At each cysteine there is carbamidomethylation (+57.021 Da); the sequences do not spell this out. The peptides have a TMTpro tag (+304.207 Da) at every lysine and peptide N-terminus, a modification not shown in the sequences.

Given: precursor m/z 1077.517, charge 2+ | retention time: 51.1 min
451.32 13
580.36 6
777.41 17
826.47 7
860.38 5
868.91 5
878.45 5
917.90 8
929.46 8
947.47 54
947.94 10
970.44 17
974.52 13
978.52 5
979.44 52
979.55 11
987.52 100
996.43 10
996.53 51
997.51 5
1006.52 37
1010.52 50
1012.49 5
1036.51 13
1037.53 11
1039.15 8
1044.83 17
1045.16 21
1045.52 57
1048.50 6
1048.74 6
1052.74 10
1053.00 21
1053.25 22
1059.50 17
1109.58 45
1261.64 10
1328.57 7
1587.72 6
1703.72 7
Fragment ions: {"451.32": "y1 +K", "580.36": "y2 +E", "826.47": "y4 +M(ox)V", "1109.58": "y7 +PGE", "777.41": "b4", "878.45": "b5 +T", "1328.57": "b9", "1703.72": "b12 +M(ox)VE", "947.47": "b6-H3PO4", "1045.52": "precursor-CH4SO 2+"}
Putative peptide: TNQETS(ph)PGEM(ox)VEK (firm, 98%)
PTMs: phosphorylation on S6 and oxidation on M10 | Chemical formula: C74[13C]14H147N18[15N]4O35PS | Bonds covered: 6 of 12 | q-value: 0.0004 | Protein's organism: Mus musculus | Order not shown by the fragments: T1-E4, P7-E9, M10-V11

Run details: Species of origin: Mus musculus. The sample: material: bone marrow-derived macrophages. Enzyme used for proteolysis: trypsin. The measurements used Orbitrap Eclipse as the mass spectrometer and CID for fragmentation.